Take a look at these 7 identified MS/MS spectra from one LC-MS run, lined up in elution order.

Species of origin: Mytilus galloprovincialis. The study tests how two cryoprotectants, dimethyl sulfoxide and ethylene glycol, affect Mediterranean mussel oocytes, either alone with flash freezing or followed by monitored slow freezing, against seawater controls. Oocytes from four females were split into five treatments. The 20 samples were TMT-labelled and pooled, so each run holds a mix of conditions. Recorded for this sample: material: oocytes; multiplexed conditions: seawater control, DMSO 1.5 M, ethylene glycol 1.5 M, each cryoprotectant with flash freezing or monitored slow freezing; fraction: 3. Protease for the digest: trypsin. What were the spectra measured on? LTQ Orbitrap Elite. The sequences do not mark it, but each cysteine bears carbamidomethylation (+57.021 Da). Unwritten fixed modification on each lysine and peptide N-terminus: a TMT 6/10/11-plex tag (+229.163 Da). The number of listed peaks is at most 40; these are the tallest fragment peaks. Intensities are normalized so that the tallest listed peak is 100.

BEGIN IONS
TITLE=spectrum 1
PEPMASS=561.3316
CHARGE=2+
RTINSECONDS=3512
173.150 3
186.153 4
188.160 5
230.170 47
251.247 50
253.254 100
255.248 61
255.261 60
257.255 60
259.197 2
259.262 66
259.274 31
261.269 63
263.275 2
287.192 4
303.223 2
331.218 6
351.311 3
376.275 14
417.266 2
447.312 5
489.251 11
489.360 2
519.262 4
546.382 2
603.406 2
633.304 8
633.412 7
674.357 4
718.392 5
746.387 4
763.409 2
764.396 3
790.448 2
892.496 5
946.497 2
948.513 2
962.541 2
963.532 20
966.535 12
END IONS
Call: GSDSGLK (0.90)
Modified residues: only the fixed ones
Cleavages seen: 5 of 6
Fragment assignments:
| m/z | ion |
|---|---|
| 376.275 | y1 |
| 489.360 | y2 |
| 546.382 | y3 |
| 633.412 | y4 |
| 287.192 | b1 |
| 489.251 | b3 |
| 633.304 | b5 |
| 746.387 | b6 |
| 259.197 | a1 |
| 718.392 | a6 |
| 230.170 | intact tag |

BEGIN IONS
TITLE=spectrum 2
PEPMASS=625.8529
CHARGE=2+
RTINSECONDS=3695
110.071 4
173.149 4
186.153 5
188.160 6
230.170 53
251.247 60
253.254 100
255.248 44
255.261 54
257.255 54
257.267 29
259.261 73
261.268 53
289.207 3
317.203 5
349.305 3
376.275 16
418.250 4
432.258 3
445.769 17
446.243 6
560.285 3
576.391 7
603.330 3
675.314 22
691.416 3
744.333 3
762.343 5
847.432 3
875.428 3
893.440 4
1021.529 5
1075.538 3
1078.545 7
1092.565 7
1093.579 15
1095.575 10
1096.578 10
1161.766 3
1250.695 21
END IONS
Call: SENDSLK (0.90)
Modified residues: only the fixed ones
Cleavages seen: 6 of 6
Fragment assignments:
| m/z | ion |
|---|---|
| 376.275 | y1 |
| 576.391 | y3 |
| 691.416 | y4 |
| 317.203 | b1 |
| 446.243 | b2 |
| 560.285 | b3 |
| 675.314 | b4 |
| 762.343 | b5 |
| 875.428 | b6 |
| 744.333 | b5-H2O |
| 289.207 | a1 |
| 418.250 | a2 |
| 847.432 | a6 |
| 1250.695 | p |
| 230.170 | intact tag |

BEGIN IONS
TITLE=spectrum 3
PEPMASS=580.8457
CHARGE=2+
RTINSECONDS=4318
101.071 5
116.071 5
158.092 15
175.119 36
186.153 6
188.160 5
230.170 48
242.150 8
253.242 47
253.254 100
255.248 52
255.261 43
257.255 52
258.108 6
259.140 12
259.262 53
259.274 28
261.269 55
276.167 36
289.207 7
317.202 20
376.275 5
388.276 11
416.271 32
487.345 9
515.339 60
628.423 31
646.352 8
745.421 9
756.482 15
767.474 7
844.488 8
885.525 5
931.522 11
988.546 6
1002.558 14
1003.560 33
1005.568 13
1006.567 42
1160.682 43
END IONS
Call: SVVLQETR (0.99)
Modified residues: only the fixed ones
Cleavages seen: 7 of 7
Fragment assignments:
| m/z | ion |
|---|---|
| 175.119 | y1 |
| 276.167 | y2 |
| 646.352 | y5 |
| 745.421 | y6 |
| 844.488 | y7 |
| 317.202 | b1 |
| 416.271 | b2 |
| 515.339 | b3 |
| 628.423 | b4 |
| 756.482 | b5 |
| 885.525 | b6 |
| 158.092 | y1-NH3 |
| 259.140 | y2-NH3 |
| 289.207 | a1 |
| 388.276 | a2 |
| 487.345 | a3 |
| 1160.682 | p |
| 101.071 | immonium Q |
| 230.170 | intact tag |

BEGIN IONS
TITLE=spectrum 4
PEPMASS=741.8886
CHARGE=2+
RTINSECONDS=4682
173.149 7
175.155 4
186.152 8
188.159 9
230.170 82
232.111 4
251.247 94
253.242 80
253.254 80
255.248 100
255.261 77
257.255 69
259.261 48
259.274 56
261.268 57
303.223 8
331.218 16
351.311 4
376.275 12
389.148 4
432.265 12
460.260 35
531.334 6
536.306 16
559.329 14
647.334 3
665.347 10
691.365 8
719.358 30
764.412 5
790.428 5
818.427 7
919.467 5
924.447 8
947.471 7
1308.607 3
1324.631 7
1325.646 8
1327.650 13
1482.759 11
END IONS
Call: TEVCVECK (0.99)
Modified residues: only the fixed ones
Cleavages seen: 7 of 7
Fragment assignments:
| m/z | ion |
|---|---|
| 376.275 | y1 |
| 536.306 | y2 |
| 665.347 | y3 |
| 764.412 | y4 |
| 924.447 | y5 |
| 331.218 | b1 |
| 460.260 | b2 |
| 559.329 | b3 |
| 719.358 | b4 |
| 818.427 | b5 |
| 947.471 | b6 |
| 647.334 | y3-H2O |
| 303.223 | a1 |
| 432.265 | a2 |
| 531.334 | a3 |
| 691.365 | a4 |
| 790.428 | a5 |
| 1482.759 | p |
| 230.170 | intact tag |

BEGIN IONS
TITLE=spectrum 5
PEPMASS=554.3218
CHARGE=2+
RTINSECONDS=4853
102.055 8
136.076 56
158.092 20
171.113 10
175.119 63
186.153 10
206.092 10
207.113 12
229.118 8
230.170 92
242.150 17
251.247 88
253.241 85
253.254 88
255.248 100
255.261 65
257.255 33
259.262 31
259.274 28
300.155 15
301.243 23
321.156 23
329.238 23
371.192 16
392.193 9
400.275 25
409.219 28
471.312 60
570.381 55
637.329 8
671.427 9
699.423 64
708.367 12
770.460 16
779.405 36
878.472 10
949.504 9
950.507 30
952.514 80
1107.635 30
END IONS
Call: VAAVEAYR (0.99)
Modified residues: only the fixed ones
Cleavages seen: 7 of 7
Fragment assignments:
| m/z | ion |
|---|---|
| 175.119 | y1 |
| 409.219 | y3 |
| 637.329 | y5 |
| 708.367 | y6 |
| 779.405 | y7 |
| 329.238 | b1 |
| 400.275 | b2 |
| 471.312 | b3 |
| 570.381 | b4 |
| 699.423 | b5 |
| 770.460 | b6 |
| 158.092 | y1-NH3 |
| 321.156 | y2-NH3 |
| 392.193 | y3-NH3 |
| 301.243 | a1 |
| 671.427 | a5 |
| 1107.635 | p |
| 242.150 | internal AAV |
| 300.155 | internal AVE |
| 371.192 | internal AAVE |
| 102.055 | immonium E |
| 136.076 | immonium Y |
| 230.170 | intact tag |

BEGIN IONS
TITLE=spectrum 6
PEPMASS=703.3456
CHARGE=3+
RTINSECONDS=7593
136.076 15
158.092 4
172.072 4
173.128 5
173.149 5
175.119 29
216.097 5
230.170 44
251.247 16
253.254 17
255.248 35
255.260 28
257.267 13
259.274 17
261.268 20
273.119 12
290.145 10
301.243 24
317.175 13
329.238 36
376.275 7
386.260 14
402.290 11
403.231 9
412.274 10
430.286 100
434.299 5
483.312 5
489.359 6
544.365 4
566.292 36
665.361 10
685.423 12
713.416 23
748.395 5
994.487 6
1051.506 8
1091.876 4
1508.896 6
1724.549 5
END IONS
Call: VTPWNDDGGGNTVYLDR (0.99)
Modified residues: only the fixed ones
Cleavages seen: 10 of 16
Fragment assignments:
| m/z | ion |
|---|---|
| 175.119 | y1 |
| 290.145 | y2 |
| 403.231 | y3 |
| 566.292 | y4 |
| 665.361 | y5 |
| 994.487 | y9 |
| 1051.506 | y10 |
| 329.238 | b1 |
| 430.286 | b2 |
| 713.416 | b4 |
| 158.092 | y1-NH3 |
| 273.119 | y2-NH3 |
| 748.395 | y6-H2O |
| 412.274 | b2-H2O |
| 301.243 | a1 |
| 402.290 | a2 |
| 685.423 | a4 |
| 172.072 | internal GN |
| 216.097 | internal NT |
| 136.076 | immonium Y |
| 230.170 | intact tag |

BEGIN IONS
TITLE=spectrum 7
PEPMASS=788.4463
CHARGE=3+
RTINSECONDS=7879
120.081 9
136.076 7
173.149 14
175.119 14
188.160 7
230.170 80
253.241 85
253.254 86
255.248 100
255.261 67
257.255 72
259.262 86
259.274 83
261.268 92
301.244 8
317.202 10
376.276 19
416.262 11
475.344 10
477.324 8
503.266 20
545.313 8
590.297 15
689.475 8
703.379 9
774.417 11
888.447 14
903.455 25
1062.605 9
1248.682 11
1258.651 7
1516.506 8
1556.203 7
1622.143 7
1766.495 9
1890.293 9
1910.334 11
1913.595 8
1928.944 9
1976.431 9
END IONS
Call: SADSLAEIEEQEKVK (0.90)
Modified residues: only the fixed ones
Cleavages seen: 8 of 14
Fragment assignments:
| m/z | ion |
|---|---|
| 376.276 | y1 |
| 475.344 | y2 |
| 317.202 | b1 |
| 503.266 | b3 |
| 590.297 | b4 |
| 703.379 | b5 |
| 774.417 | b6 |
| 903.455 | b7 |
| 230.170 | intact tag |